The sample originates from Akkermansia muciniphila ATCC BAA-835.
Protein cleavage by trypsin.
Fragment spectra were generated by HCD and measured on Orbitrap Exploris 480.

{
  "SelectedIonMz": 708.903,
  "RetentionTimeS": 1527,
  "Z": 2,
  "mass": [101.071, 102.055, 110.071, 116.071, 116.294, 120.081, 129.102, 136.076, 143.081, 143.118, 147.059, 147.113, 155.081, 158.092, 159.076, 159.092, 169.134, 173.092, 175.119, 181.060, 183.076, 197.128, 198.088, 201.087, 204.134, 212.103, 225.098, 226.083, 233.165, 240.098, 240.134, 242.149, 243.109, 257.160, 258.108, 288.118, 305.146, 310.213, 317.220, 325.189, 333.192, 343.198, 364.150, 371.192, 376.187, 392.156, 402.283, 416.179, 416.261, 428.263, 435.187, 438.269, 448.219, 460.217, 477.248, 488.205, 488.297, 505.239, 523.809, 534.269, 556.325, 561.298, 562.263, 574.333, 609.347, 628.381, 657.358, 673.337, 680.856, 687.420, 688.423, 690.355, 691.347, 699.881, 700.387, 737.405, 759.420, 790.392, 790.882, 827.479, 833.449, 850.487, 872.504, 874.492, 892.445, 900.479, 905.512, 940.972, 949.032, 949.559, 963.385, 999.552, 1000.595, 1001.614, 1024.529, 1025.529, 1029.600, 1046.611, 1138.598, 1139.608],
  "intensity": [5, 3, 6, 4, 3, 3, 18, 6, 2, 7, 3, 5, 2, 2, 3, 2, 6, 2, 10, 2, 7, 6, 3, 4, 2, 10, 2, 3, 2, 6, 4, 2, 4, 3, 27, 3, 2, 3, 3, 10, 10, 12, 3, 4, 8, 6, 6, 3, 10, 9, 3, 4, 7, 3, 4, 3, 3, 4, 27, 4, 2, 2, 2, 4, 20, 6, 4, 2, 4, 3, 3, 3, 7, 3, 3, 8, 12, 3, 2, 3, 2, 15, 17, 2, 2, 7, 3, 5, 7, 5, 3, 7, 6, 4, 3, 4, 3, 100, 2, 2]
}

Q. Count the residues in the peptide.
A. 13 residues.

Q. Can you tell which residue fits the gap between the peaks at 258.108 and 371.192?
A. A difference of 113.084 is observed; it matches leucine or isoleucine (L/I), residue mass 113.084.

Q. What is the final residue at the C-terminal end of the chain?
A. The residue is arginine (R).

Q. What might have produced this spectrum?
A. EAGIPVLQPHSLR
Conf.: secure

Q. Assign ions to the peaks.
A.
101.07	Q immonium
102.06	a1
110.07	H immonium
158.09	y1-NH3
169.13	internal PV-CO
173.09	a2
175.12	y1
183.08	b2-H2O
197.13	internal PV
201.09	b2
225.10	internal HS
240.10	b3-H2O
242.15	internal LQ
258.11	b3
310.21	internal IPV
343.20	a4
371.19	b4
438.27	internal PVLQ
523.81	y9 2+
609.35	y5
700.39	p-NH3 2+
737.41	y6
850.49	y7
905.51	b9
949.56	y8
1046.61	y9

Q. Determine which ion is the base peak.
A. For m/z 1046.611, the assignment is y9: the last 9 residues (PVLQPHSLR), charge 1+.

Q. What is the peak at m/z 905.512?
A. m/z 905.512 is identified as b9, representing the first 9 residues (EAGIPVLQP), charge 1+.

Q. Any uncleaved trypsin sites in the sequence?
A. The peptide contains none.

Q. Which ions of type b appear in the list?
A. b2, b3, b4 and b9.